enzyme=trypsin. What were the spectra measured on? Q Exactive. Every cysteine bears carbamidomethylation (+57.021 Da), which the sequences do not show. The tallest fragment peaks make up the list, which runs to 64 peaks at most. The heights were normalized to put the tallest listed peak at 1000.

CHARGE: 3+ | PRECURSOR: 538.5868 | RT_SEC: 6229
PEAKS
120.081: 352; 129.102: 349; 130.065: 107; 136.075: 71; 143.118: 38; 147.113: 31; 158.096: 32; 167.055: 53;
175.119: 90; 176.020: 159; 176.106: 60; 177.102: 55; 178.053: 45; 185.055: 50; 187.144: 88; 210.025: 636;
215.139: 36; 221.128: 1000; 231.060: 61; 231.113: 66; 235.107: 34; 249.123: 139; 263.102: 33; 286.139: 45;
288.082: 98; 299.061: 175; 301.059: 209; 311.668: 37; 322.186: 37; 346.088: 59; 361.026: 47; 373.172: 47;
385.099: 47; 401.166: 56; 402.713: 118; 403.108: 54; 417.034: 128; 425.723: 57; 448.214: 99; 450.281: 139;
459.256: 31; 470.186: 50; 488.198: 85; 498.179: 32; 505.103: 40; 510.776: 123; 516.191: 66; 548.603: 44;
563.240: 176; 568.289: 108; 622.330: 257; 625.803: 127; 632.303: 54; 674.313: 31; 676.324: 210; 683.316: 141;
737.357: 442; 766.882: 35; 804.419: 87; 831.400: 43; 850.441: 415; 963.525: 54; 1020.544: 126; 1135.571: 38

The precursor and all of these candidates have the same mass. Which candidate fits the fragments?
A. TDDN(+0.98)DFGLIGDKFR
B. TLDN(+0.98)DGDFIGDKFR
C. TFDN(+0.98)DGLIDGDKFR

Answer C: TFDN(+0.98)DGLIDGDKFR. Matched b and y ions by option: 5 for A, 6 for B and 16 for C.

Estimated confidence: 99%
Matched peaks: 221.128 = a2 | 737.357 = y6 | 850.441 = y7 | 120.081 = imm F | 622.330 = y5 | 683.316 = y12^2 | 450.281 = y3 | 249.123 = b2 | 625.803 = y11^2 | 1020.544 = y9 | 510.776 = y9^2 | 568.289 = y10^2 | 288.082 = int. N(+0.98)DG | 175.119 = y1 | 231.113 = b2-H2O | 231.060 = int. DN(+0.98) | 346.088 = int. DN(+0.98)D | 425.723 = y7^2 | 401.166 = int. N(+0.98)DGL | 403.108 = int. DN(+0.98)DG | 963.525 = y8 | 286.139 = int. DGL | 1135.571 = y10 | 322.186 = y2 | 311.668 = y5^2 | 235.107 = int. FD-CO | 263.102 = int. FD | 674.313 = y12-H2O^2